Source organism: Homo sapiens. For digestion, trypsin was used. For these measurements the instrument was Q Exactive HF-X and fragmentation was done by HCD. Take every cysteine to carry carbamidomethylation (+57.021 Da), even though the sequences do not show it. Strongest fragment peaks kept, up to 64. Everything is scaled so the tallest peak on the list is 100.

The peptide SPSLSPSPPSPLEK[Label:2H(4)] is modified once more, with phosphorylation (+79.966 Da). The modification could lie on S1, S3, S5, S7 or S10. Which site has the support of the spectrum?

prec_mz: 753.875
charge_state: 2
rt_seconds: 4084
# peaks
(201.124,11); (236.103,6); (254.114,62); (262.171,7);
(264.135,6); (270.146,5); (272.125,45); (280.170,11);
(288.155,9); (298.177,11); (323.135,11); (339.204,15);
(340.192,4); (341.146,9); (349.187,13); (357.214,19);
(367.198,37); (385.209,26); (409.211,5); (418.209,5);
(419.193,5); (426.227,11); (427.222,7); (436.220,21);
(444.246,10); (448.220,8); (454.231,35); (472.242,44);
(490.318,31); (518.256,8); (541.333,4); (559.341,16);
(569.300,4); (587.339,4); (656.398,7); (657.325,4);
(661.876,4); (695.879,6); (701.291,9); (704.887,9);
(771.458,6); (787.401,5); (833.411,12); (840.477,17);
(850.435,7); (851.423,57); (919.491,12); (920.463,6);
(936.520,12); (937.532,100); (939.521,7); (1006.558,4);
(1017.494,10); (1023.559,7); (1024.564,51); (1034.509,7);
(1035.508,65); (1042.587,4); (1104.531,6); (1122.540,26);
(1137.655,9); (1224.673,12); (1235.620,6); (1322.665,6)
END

Checked against b9 at 850.435 and y7 at 851.423: S10 fits, no fit for S7. The observation of b5 at 472.242, y7 at 851.423 and y9 at 1035.508 is consistent with S10 and inconsistent with S5. Fits S10, not S3: b3 at 272.125, y7 at 851.423 and y9 at 1035.508. Site assignment: S10 (SPSLSPSPPS[Phospho]PLEK[Label:2H(4)]).

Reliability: 99%
Fragment matches:
201.124	SL internal
254.114	b3-18
262.171	y2-18
270.146	SLS-18 internal
272.125	b3
288.155	SLS internal
298.177	PSL internal
357.214	a4
367.198	b4-18
385.209	b4
444.246	a5
454.231	b5-18
472.242	b5
490.318	y4
518.256	y9(2+)
559.341	y5-98
569.300	b6
656.398	y6-98
701.291	PPS[Phospho]PLE internal
704.887	parent-98(2+)
833.411	y7-18
840.477	y8-98
850.435	b9
851.423	y7
937.532	y9-98
1017.494	y9-18
1024.564	y10-98
1035.508	y9
1104.531	y10-18
1122.540	y10
1137.655	y11-98
1224.673	y12-98
1235.620	y11
1322.665	y12